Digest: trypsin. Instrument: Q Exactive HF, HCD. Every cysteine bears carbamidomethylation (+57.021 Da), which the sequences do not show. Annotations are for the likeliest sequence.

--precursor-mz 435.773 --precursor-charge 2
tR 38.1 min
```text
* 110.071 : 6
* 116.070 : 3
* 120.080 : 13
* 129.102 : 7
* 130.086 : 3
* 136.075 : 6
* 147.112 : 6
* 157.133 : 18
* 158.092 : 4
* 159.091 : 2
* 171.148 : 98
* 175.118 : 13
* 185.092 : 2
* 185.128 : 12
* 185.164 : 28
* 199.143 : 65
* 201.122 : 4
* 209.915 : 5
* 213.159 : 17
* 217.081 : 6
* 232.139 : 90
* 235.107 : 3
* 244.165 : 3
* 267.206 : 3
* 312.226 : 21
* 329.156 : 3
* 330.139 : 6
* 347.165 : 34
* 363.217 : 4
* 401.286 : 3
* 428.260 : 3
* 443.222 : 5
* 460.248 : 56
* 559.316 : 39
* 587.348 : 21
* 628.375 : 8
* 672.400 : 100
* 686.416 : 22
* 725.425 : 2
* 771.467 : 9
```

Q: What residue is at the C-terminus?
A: R, that is, arginine.

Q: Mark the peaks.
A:
ion	m/z
y1-17	158.092
a2	171.148
y1	175.118
internal VL-28	185.164
b2	199.143
internal VL	213.159
y2	232.139
b3	312.226
y3-18	329.156
y3-17	330.139
y3	347.165
y4-17	443.222
y4	460.248
y5	559.316
y6	672.400
y7	771.467

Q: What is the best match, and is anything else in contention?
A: {"VVLVLN[Deamidated]GR": "secure, 99%"}

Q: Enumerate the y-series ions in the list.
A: y1, y2, y3, y4, y5, y6 and y7.

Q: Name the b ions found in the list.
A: b2 and b3.

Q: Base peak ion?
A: At m/z 672.400 the ion is y6, which denotes the last 6 residues (LVLNGR), charge 1+.